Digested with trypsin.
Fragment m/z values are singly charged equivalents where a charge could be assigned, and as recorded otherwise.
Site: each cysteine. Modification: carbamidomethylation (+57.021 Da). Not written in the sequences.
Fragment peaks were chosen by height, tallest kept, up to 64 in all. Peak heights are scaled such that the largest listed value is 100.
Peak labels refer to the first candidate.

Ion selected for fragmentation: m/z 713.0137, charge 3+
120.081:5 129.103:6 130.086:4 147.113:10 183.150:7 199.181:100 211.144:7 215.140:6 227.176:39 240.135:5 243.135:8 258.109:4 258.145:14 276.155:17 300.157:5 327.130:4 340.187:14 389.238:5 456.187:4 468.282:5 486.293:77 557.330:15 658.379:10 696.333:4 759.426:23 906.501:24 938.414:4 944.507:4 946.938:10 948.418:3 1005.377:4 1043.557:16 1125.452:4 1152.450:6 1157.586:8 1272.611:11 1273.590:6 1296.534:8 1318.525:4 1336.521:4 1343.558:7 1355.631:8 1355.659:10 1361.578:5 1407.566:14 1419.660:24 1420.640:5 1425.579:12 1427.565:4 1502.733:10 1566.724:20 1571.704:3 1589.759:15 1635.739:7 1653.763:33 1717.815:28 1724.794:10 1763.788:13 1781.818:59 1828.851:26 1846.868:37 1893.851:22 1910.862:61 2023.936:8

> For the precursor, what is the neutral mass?
That works out to 2136.019 Da: (m/z − 1.00728) × 3.

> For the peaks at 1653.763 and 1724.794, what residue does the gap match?
Observed difference: 71.031. Matching residue: alanine (A). Residue mass: 71.037.

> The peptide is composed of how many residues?
19 residues in total.

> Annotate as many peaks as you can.
120.081 (immonium F), 129.103 (y1-H2O), 130.086 (y1-NH3), 147.113 (y1), 183.150 (internal-PL-CO), 199.181 (a2), 211.144 (internal-PL), 215.140 (internal-LE-CO), 227.176 (b2), 243.135 (internal-LE), 258.109 (internal-EGA), 258.145 (y2-H2O), 276.155 (y2), 300.157 (internal-LEG), 340.187 (internal-PLE), 389.238 (y3), 468.282 (y4-H2O), 486.293 (y4), 557.330 (y5), 658.379 (y6), 759.426 (y7), 906.501 (y8), 946.938 (y17-H2O^2), 1043.557 (y9), 1157.586 (y10), 1272.611 (y11), 1355.659 (y12-CH4SO), 1361.578 (b12-NH3), 1419.660 (y12), 1502.733 (y13-CH4SO), 1566.724 (y13), 1589.759 (y14-CH4SO), 1635.739 (y14-H2O), 1653.763 (y14), 1717.815 (y16-CH4SO), 1724.794 (y15), 1781.818 (y16), 1846.868 (y17-CH4SO), 1893.851 (y17-NH3), 1910.862 (y17), 2023.936 (y18)

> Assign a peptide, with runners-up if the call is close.
LLEGASFM(ox)DNHFTTAPLEK
How sure: 0.99
Alternatives: n/a

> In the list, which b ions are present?
b2.

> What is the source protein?
Glucose-6-phosphate isomerase (LOC113494316, A0A7E5VJE9, Trichoplusia ni), residues 299 to 317; the same sequence is also encoded elsewhere (other genes: 1).

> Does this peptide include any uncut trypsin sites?
None.